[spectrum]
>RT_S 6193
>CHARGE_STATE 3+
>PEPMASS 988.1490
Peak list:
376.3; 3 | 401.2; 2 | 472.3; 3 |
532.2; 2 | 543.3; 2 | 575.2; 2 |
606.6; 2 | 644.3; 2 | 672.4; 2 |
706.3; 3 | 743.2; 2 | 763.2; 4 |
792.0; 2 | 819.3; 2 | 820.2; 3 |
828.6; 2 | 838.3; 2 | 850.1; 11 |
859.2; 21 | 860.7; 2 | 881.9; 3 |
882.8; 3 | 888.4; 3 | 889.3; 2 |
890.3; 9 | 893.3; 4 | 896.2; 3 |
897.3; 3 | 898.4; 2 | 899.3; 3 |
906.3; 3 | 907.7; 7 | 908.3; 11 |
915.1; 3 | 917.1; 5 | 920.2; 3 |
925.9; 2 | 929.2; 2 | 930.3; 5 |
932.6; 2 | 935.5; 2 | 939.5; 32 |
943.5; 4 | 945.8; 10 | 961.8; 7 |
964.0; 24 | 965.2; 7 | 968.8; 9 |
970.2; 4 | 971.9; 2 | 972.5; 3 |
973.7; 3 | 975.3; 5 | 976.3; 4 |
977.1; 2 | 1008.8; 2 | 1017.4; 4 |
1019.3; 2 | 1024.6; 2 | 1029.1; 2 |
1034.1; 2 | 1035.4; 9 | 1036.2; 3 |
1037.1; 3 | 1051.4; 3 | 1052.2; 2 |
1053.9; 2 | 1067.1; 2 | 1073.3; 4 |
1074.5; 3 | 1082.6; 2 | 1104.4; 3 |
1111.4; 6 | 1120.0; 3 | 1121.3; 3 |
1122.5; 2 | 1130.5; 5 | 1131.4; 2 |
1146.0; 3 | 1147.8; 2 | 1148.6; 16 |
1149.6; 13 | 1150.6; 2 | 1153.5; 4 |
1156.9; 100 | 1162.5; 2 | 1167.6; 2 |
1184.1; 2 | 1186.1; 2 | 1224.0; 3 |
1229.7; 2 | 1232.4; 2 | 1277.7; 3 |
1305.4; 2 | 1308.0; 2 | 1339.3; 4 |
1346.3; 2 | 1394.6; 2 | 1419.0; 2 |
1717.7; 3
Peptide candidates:
1. [TMT6plex]-ELAYLSELPPTPLHVSEDSSS[Phospho]PER (prob. 0.45)
2. [TMT6plex]-ELAYLSELPPTPLHVSEDS[Phospho]SSPER (prob. 0.40)
3. [TMT6plex]-ELAYLSELPPTPLHVSEDSS[Phospho]SPER (prob. 0.10)
Too few site-determining ions to place the modification firmly.
From protein: NAD-dependent protein deacetylase sirtuin-1 (SIRT1, Q96EB6)
Fragment assignments (first sequence): 1073.3 y9; 1717.7 y15; 908.3 y16²⁺; 1029.1 y18²⁺; 472.3 b2; 543.3 b3; 706.3 b4; 1035.4 b7; 1148.6 b8; 896.2 b14²⁺; 945.8 b15²⁺; 1394.6 b23²⁺; 644.3 y6-H3PO4; 975.3 y9-H3PO4; 859.2 y16-H3PO4²⁺ or y15²⁺; 1036.2 b7 13C; 1149.6 b8 13C

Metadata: Material from Homo sapiens was analysed. Proteins were digested with trypsin. Mass spectrometer: Orbitrap Fusion Lumos. Fragmentation method: CID. Expect fragment mass errors of up to 0.5 m/z.